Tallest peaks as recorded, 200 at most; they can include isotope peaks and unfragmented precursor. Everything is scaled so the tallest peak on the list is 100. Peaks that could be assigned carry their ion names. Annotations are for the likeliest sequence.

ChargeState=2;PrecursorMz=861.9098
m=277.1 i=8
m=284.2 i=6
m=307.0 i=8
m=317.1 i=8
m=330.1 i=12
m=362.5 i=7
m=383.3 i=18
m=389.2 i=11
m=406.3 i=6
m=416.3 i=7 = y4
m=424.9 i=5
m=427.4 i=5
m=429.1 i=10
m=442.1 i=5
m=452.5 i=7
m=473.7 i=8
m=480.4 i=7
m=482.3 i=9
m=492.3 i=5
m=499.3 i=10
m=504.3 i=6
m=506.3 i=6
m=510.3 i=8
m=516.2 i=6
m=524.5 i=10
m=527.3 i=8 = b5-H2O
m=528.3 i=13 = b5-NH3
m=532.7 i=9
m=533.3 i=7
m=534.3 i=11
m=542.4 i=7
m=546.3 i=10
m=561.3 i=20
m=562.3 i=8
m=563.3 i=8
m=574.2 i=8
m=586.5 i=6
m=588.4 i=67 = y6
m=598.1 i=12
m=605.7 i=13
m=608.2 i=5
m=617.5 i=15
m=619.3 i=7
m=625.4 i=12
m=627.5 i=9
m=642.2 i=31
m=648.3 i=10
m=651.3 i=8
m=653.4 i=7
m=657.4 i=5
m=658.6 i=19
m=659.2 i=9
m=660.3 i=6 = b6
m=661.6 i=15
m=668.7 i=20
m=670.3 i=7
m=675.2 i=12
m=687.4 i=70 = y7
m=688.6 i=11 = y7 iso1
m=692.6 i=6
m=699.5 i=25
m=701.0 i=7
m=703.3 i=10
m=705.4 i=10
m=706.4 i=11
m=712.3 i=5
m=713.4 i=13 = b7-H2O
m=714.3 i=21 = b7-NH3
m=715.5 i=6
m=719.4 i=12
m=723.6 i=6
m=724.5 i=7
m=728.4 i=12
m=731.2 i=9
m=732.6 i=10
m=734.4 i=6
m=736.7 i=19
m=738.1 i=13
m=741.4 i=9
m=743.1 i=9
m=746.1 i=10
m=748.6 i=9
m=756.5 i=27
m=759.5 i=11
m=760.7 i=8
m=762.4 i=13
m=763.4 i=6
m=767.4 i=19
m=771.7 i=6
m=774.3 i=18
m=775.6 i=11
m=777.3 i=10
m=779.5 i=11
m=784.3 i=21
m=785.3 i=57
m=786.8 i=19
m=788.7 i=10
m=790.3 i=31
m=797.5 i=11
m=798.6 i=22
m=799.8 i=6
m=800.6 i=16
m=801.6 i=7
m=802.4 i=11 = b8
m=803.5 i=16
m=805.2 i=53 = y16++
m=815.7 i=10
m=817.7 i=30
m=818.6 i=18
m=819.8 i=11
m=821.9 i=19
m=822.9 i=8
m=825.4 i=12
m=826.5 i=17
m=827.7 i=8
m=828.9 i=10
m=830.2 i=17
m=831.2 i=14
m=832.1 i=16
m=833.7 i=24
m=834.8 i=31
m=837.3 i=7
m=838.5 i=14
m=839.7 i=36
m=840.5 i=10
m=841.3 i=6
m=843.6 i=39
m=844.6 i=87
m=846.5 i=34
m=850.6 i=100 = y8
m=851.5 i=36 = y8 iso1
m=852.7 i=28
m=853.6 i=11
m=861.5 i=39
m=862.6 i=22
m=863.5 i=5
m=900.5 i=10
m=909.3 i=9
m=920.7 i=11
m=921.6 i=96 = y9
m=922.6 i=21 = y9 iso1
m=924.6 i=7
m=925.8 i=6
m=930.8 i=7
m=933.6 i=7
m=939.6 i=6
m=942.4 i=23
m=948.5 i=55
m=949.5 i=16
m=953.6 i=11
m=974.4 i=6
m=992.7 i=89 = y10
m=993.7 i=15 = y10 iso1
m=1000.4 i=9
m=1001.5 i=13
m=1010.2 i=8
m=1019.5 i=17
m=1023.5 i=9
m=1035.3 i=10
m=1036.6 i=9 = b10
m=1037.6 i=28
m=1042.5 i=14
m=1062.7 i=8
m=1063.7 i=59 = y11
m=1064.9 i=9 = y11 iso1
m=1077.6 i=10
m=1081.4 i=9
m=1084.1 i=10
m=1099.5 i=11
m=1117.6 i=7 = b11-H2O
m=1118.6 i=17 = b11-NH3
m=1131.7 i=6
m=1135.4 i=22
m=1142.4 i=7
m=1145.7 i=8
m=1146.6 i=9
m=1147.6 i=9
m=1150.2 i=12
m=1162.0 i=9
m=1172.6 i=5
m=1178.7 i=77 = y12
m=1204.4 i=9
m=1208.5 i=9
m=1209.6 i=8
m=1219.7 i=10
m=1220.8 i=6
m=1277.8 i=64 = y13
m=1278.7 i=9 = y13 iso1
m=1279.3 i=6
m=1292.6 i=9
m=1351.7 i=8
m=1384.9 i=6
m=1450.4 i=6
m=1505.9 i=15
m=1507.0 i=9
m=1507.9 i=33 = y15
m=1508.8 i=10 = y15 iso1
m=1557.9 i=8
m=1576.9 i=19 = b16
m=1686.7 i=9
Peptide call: NTDDVDAAAYVGDVVAK 99%
Mods: none; Molecular formula: C73H115N19O29; Calculated mass: 1721.8108 Da; Precursor mass error: -3.3 ppm; Share of listed intensity explained: 30%; Protein: Large ribosomal subunit protein uL18 (rplR, A0A1M5ZS10); Location: 69-85; Observed mass: 1721.805 Da; Order not fixed by the main ion series: G12-D13, V14-A16

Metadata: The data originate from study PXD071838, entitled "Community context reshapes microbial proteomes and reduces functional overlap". The digesting enzyme was trypsin. Ion dissociation was performed by CID. Fragment m/z values are accurate only to about 0.5.